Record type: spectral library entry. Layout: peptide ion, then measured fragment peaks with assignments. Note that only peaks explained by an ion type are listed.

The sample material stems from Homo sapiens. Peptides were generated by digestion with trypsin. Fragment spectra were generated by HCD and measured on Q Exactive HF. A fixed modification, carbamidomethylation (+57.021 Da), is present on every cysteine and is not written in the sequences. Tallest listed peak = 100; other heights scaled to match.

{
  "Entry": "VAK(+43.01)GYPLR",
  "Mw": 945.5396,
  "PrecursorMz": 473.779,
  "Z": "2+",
  "data": [[70.07,32,"immonium P"],[72.08,49,"immonium V"],[86.10,100,"immonium L/I"],[136.08,13,"immonium Y"],[143.12,18,"a2"],[171.11,13,"b2"],[175.12,32,"y1"],[303.18,7,"y5++"],[385.26,13,"y3"],[605.34,28,"y5"],[759.41,8,"y6-NH3"]]
}
ID confidence: high, 90%

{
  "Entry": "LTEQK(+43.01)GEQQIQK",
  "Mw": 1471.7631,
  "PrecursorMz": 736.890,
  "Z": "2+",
  "data": [[102.06,7,"immonium E"],[129.10,24,"y1-H2O"],[130.09,13,"y1-NH3"],[147.11,35,"y1"],[187.14,25,"a2"],[197.13,24,"b2-H2O"],[215.14,24,"b2"],[231.10,8,"int. TE"],[240.10,17,"int. EQ-H2O"],[242.15,8,"int. QI"],[257.16,19,"y2-H2O"],[258.11,14,"int. EQ"],[258.14,28,"y2-NH3"],[275.17,35,"y2"],[326.17,20,"b3-H2O"],[359.16,10,"int. TEQ"],[388.26,22,"y3"],[472.24,13,"b4"],[516.31,15,"y4"],[627.35,8,"y5-NH3"],[644.37,20,"y5"],[773.42,11,"y6"],[813.41,8,"y7-NH3"],[830.44,100,"y7"],[984.51,18,"y8-NH3"],[1001.54,10,"y8"],[1112.57,10,"y9-NH3"]]
}
ID confidence: high, 90%